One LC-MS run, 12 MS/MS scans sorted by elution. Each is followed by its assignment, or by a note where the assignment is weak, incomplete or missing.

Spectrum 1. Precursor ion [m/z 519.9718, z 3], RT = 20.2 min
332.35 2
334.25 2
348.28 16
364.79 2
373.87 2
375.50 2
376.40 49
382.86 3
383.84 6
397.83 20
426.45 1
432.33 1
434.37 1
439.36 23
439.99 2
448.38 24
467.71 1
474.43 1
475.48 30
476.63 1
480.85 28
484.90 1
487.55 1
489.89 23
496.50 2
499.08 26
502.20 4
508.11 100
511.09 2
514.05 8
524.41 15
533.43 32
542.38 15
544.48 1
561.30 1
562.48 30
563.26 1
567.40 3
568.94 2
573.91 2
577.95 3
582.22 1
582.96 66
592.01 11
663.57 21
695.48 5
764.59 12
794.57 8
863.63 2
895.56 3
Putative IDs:
1. [TMT6plex]-HEAQVTTSVK[TMT6plex]	very high
Modifications: a TMT 6/10/11-plex tag on the N-terminus and a TMT 6/10/11-plex tag on K10
Precursor mass error: +0.5 ppm
Protein: Obscurin (Obscn, A2AAJ9)
Measured neutral mass: 1556.894 Da
Order taken from the database: H1-A3
What each peak is:
582.96 → b9-H2O^2+
376.40 → y1
533.43 → b8-H2O^2+
475.48 → y2
562.48 → y3
499.08 → b7^2+
448.38 → b6^2+
439.36 → b6-H2O^2+
489.89 → b7-H2O^2+
663.57 → y4
397.83 → b5^2+
348.28 → b4^2+
542.38 → b8^2+
764.59 → y5
592.01 → b9^2+
514.05 → precursor-H2O^3+
794.57 → b5
695.48 → b4
382.86 → y5^2+
895.56 → b6
567.40 → b3
332.35 → y4^2+
476.63 → y2 isotope

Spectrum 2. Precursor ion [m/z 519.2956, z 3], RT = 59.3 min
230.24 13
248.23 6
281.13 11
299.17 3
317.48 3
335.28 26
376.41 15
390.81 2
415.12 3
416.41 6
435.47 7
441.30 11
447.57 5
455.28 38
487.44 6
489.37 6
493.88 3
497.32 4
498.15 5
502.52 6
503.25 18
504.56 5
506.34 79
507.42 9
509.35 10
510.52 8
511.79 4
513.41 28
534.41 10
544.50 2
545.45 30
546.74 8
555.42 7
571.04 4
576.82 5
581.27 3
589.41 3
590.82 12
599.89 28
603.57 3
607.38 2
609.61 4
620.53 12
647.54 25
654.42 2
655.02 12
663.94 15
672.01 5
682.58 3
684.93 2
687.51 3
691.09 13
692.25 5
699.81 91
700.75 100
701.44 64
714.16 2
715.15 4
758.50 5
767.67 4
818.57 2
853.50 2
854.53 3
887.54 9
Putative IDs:
1. [TMT6plex]-SVEAAAELSAK[TMT6plex] and a sodium ion in place of a proton (+21.982 Da), position not fixed by the fragments	high
Protein: Parathymosin (Ptms, Q9D0J8)
Measured neutral mass: 1554.865 Da
What each peak is:
506.34 → y8^2+
455.28 → b7^2+
545.45 → b3
513.41 → precursor-H2O^3+
335.28 → b5-H2O^2+
647.54 → y4
376.41 → y1
620.53 → y10^2+
590.82 → b10^2+
534.41 → y3
435.47 → y6^2+
416.41 → b2
758.50 → b6
571.04 → y9^2+
687.51 → b5

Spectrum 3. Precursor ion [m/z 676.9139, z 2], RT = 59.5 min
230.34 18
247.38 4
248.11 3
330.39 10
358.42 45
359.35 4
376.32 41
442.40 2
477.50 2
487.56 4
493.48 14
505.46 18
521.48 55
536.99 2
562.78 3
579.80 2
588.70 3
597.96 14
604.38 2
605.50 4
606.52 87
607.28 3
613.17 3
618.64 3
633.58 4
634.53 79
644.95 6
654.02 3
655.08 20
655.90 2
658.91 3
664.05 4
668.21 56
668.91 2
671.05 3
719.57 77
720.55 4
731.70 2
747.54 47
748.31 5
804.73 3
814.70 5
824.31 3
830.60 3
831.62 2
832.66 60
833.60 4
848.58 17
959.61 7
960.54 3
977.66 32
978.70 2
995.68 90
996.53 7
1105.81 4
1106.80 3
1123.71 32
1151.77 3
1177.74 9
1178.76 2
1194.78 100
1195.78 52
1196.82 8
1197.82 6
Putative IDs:
1. [TMT6plex]-QYIITEK[TMT6plex]	very high
Modifications: a TMT 6/10/11-plex tag on the N-terminus and a TMT 6/10/11-plex tag on K7
Precursor mass error: +1.1 ppm
Measured neutral mass: 1351.813 Da
Cleavage: one end was not made by the enzyme
Order taken from the database: none
What each peak is:
995.68 → y6
606.52 → y3 or a3
634.53 → b3
719.57 → y4
832.66 → y5
668.21 → precursor-H2O^2+
521.48 → b2
747.54 → b4
358.42 → b1 or y1-H2O
376.32 → y1
977.66 → b6
505.46 → y2
848.58 → b5
493.48 → a2
330.39 → a1
959.61 → b6-H2O
996.53 → y6 isotope
814.70 → y5-H2O
833.60 → y5 isotope
720.55 → y4 isotope
830.60 → b5-H2O

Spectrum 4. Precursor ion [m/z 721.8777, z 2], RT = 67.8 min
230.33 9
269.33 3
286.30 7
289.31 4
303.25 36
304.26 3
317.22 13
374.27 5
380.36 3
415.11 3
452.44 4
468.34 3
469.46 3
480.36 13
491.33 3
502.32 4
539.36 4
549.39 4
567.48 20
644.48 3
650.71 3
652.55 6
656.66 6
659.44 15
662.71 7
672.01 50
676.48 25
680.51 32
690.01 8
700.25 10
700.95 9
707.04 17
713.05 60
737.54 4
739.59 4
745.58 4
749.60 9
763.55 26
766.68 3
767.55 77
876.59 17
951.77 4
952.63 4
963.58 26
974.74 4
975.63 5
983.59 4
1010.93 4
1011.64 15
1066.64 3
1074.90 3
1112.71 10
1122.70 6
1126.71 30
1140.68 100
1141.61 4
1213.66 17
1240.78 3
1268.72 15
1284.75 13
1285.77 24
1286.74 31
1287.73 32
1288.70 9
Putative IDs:
1. [TMT6plex]-SYSLSPFEQR	very high
Modifications: a TMT 6/10/11-plex tag on the N-terminus
Precursor mass error: +0.3 ppm
Protein: Cytochrome b-c1 complex subunit 8 (Uqcrq, Q9CQ69)
Measured neutral mass: 1441.741 Da
Cleavage: one end was not made by the enzyme
Order taken from the database: P6-F7
What each peak is:
1140.68 → b8
767.55 → b5
713.05 → precursor-H2O^2+
303.25 → y2
680.51 → b4
1126.71 → y9
963.58 → y8
763.55 → y6
676.48 → y5
567.48 → b3
876.59 → y7
1011.64 → b7
1268.72 → b9
659.44 → y5-NH3
480.36 → b2
317.22 → b1
1112.71 → a8
749.60 → b5-H2O
286.30 → y2-NH3
652.55 → a4
1122.70 → b8-H2O
1141.61 → b8 isotope
539.36 → a3
745.58 → y6-H2O
289.31 → a1
549.39 → b3-H2O
739.59 → a5
452.44 → a2
1240.78 → a9

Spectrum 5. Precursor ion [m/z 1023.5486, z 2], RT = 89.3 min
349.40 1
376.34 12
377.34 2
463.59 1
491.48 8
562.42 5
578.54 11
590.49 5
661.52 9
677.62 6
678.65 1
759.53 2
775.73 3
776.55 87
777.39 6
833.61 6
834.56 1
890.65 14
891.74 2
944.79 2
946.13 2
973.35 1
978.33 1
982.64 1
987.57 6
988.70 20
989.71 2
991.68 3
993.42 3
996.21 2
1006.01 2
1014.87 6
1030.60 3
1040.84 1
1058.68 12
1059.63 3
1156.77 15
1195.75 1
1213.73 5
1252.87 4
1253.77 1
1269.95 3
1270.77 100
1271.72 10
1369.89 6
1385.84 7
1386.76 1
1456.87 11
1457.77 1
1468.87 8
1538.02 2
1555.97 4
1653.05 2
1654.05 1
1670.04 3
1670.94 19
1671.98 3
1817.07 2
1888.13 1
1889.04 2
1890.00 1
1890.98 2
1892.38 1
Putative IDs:
1. [TMT6plex]-FNVAN[Deamidated]GGPAPDVVSDK[TMT6plex]	low
Measured neutral mass: 2045.083 Da
What each peak is:
1270.77 → y11
776.55 → y5 or b5
988.70 → y7
1670.94 → b15
1156.77 → y9
890.65 → b7
1058.68 → b9
376.34 → y1
1456.87 → y13
578.54 → y3
1271.72 → y11 isotope
661.52 → b4
1468.87 → b13
1385.84 → y12
1014.87 → precursor-H2O^2+
833.61 → b6
677.62 → y4
1369.89 → b12
987.57 → b8
1213.73 → y10
562.42 → a3
590.49 → b3
1670.04 → y15
1030.60 → a9
1671.98 → b15 isotope
989.71 → y7 isotope
1457.77 → y13 isotope
349.40 → a1
1386.76 → y12 isotope
834.56 → b6 isotope
1195.75 → y10-H2O
678.65 → y4 isotope

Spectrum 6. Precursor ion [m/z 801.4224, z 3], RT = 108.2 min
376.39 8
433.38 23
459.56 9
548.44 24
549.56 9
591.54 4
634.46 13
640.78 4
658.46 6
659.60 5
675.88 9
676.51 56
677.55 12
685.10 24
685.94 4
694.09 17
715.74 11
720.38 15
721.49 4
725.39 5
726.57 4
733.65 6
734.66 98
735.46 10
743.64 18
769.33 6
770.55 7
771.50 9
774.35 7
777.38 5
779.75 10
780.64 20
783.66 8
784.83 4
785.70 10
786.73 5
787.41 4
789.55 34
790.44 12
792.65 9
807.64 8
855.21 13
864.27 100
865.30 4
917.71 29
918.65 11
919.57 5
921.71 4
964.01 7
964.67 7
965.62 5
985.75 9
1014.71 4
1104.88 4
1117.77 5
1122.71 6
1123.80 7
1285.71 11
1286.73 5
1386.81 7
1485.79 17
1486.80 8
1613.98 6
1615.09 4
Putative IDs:
1. [TMT6plex]-FTIEN[Deamidated]EGTYTVQIQDGK[TMT6plex]	high
Modifications: a TMT 6/10/11-plex tag on the N-terminus, deamidation on N5 and a TMT 6/10/11-plex tag on K17
Precursor mass error: +1.5 ppm
Protein: Myomesin 2 (Myom2, Q14BI5)
Measured neutral mass: 2401.245 Da
Order taken from the database: F1-I3, E4-E6, G7-T8
What each peak is:
864.27 → b13^2+
734.66 → b11-H2O^2+
676.51 → y4
789.55 → y5
917.71 → y6
685.10 → b10-H2O^2+
548.44 → y3
433.38 → y2
743.64 → b11^2+
1485.79 → b11
694.09 → b10^2+
720.38 → b4 or y11^2+
634.46 → b9-H2O^2+
855.21 → b13-H2O^2+
790.44 → y5 isotope
677.55 → y4 isotope
918.65 → y6 isotope
1285.71 → b9
549.56 → y3 isotope
459.56 → y6^2+
771.50 → y5-H2O
985.75 → b15^2+
807.64 → b12^2+
1486.80 → b11 isotope
376.39 → y1
964.67 → b6
1386.81 → b10
658.46 → y4-H2O
1122.71 → b8
1613.98 → b12
1117.77 → y8
1286.73 → b9 isotope
965.62 → b6 isotope
591.54 → b3
1615.09 → b12 isotope

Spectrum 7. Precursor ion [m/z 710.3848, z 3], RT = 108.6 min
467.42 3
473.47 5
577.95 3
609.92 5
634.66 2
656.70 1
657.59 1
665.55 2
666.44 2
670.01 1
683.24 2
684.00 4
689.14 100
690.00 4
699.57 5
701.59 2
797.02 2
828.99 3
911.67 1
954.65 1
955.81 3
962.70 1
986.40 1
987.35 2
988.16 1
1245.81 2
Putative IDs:
1. [TMT6plex]-GM[Oxidation]NTLVGYDLVPEPK[TMT6plex] with a sodium ion in place of a proton (+21.982 Da) (unlocalised)	low
Measured neutral mass: 2128.133 Da
What each peak is:
609.92 → b9^2+
473.47 → y2
699.57 → y4
828.99 → b13^2+
666.44 → b10^2+

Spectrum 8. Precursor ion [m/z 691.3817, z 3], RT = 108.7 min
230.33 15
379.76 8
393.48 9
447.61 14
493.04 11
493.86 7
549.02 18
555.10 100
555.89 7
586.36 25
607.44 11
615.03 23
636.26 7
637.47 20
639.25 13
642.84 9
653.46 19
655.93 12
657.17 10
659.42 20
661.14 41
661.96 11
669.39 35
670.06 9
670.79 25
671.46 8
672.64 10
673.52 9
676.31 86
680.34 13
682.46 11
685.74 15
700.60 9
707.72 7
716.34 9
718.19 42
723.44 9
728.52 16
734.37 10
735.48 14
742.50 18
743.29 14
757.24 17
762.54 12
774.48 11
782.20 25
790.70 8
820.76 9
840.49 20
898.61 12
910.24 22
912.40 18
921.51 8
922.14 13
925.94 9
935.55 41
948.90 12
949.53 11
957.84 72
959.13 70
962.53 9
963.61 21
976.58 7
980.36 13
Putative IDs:
1. [TMT6plex]-YGVGEPLESESLIAK[TMT6plex] and a sodium ion in place of a proton (+21.982 Da), position not fixed by the fragments	high
Protein: Titin (Ttn, A2ASS6)
Measured neutral mass: 2071.123 Da
What each peak is:
669.39 → y10^2+
549.02 → b8^2+
742.50 → y5-H2O
735.48 → b5
762.54 → y12^2+
700.60 → b11^2+
976.58 → y7

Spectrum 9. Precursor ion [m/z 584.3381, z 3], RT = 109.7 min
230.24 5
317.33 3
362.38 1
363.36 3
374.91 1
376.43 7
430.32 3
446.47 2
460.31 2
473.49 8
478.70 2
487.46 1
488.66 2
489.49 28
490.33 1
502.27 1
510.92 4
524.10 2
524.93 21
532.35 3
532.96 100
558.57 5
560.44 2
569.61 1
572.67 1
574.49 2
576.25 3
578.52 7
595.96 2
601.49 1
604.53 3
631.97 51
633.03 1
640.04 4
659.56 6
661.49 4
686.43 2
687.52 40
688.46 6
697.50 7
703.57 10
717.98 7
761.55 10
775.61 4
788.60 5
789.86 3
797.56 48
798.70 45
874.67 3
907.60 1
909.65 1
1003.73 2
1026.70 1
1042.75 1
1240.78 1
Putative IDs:
1. [TMT6plex]-SLGAEPLEVDLK[TMT6plex] with a sodium ion in place of a proton (+21.982 Da); the site is not settled	high
Protein: NAD(P) transhydrogenase, mitochondrial (Nnt, Q61941)
Measured neutral mass: 1749.992 Da
What each peak is:
532.96 → y7^2+
631.97 → b10^2+
687.52 → b5
489.49 → y2
524.93 → b8^2+
703.57 → y4
376.43 → y1
578.52 → precursor-H2O^3+
717.98 → y11^2+
659.56 → a5
558.57 → b4
661.49 → y10^2+
604.53 → y3
317.33 → b1
430.32 → b2
574.49 → b9^2+
487.46 → b3
490.33 → y2 isotope

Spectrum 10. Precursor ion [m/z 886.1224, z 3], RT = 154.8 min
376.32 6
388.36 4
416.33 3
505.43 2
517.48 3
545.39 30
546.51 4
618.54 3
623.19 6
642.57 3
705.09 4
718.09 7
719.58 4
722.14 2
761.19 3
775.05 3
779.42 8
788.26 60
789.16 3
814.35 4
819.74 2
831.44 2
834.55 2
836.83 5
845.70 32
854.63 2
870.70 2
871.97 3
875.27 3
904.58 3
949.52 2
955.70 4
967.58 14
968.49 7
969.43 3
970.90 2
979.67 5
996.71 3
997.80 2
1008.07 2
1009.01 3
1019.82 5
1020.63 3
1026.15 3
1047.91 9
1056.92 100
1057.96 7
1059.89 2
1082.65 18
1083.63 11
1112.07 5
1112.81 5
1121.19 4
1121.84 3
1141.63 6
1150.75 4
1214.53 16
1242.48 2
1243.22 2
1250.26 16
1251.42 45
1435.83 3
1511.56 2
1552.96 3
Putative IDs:
1. [TMT6plex]-WEPPLDDGGSEIINYTLEK[TMT6plex] + a sodium ion in place of a proton (+21.982 Da) (site open)	high
Protein: Titin (Ttn, A2ASS6)
Measured neutral mass: 2655.345 Da
What each peak is:
1056.92 → y17^2+
788.26 → y12^2+
845.70 → y13^2+
545.39 → b2
1082.65 → b7
967.58 → b6
1083.63 → b7 isotope
1047.91 → y17-H2O^2+ or y17-NH3^2+
968.49 → b6 isotope
718.09 → b11^2+
376.32 → y1
979.67 → y6-NH3
546.51 → b2 isotope
719.58 → y4
388.36 → a1
1121.19 → y18^2+
618.54 → y3
416.33 → b1
517.48 → a2
996.71 → y6
1008.07 → y16^2+
834.55 → b5-H2O
949.52 → b6-H2O
505.43 → y2

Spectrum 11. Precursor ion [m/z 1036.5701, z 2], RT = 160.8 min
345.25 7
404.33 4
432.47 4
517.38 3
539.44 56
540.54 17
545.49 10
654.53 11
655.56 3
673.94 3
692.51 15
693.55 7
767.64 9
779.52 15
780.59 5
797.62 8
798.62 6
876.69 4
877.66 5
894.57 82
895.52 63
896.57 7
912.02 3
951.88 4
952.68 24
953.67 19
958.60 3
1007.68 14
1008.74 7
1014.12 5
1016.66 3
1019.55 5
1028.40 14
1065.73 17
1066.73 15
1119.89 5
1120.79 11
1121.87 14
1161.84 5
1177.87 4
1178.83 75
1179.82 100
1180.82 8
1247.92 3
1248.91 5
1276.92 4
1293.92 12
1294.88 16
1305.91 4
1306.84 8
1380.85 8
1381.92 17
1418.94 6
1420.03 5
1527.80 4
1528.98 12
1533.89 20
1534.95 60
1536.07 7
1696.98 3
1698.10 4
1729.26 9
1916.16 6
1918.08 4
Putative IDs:
1. [TMT6plex]-DSIFSN[Deamidated]LIGQLDYK[TMT6plex]	very high
Modifications: a TMT 6/10/11-plex tag on the N-terminus, deamidation on N6 and a TMT 6/10/11-plex tag on K14
Precursor mass error: +0.6 ppm
Protein: Trifunctional enzyme subunit alpha, mitochondrial (Hadha, Q8BMS1)
Measured neutral mass: 2071.126 Da
Order taken from the database: none
What each peak is:
894.57 → b6
1178.83 → y8
539.44 → y2
952.68 → y6
1533.89 → b12
540.54 → y2 isotope
1065.73 → y7
779.52 → b5
692.51 → b4
1007.68 → b7
1293.92 → y9
1120.79 → b8
654.53 → y3
545.49 → b3
767.64 → y4
1380.85 → y10
1008.74 → b7 isotope
345.25 → b1
693.55 → b4 isotope
1418.94 → b11
1420.03 → b11 isotope
780.59 → b5 isotope
1161.84 → y8-NH3
432.47 → b2
404.33 → a2
1305.91 → b10
1698.10 → b13 isotope
876.69 → b6-H2O
1527.80 → y11
1276.92 → y9-NH3
1177.87 → b9
1696.98 → b13
517.38 → a3
655.56 → y3 isotope

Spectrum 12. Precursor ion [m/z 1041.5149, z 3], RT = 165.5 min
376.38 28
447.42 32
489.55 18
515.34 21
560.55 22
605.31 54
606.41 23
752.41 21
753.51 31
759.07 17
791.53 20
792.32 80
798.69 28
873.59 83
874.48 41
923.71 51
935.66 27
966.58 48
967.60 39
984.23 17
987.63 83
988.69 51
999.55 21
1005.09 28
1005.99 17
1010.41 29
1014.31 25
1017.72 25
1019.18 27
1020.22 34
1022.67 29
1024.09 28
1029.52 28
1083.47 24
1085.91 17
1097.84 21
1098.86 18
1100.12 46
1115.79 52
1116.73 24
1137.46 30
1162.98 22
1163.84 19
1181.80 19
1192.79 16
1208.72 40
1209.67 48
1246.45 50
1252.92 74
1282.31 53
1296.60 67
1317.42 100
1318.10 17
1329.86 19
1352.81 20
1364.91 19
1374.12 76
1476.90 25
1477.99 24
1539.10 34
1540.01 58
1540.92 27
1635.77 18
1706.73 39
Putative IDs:
1. [TMT6plex]-VADPWGGSYM[Oxidation]MESLTNDVYEAALK[TMT6plex] at M+1	low
2. [TMT6plex]-VADPWGGSYMM[Oxidation]ESLTNDVYEAALK[TMT6plex] at M+1	very low
Too few site-determining ions to place the modification firmly.
Protein: Methylmalonyl-CoA mutase, mitochondrial (Mmut, P16332)
Measured neutral mass: 3121.523 Da (M+1 peak)
What each peak is (first sequence):
1317.42 → b22^2+
1374.12 → b23^2+
923.71 → y6
1246.45 → b20^2+
1100.12 → b18^2+
1137.46 → y8
1022.67 → y7
376.38 → y1
560.55 → y3
1162.98 → y19^2+
999.55 → b8
515.34 → b3
1352.81 → y10
1181.80 → b19^2+
1364.91 → b23-H2O^2+
489.55 → y2
984.23 → b16-H2O^2+

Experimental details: Sample: Mus musculus. Cross-sectional aging study of hearts from genetically diverse Diversity Outbred mice at 6, 12 and 18 months of age, combining transcriptome and TMT proteome data to find age-related changes and genetic loci modulating them. Ten mice of mixed age and sex were labelled per TMT 10-plex batch, and each batch was fractionated. Sample details: strain: Diversity Outbred; material: heart; mixed in run: 10 mice of ages 6, 12 and 18 months, both sexes. The proteins had been digested by trypsin. The fragmentation method was CID, and the measurements were made on Orbitrap Fusion. Expect fragment mass errors of up to 0.5 m/z.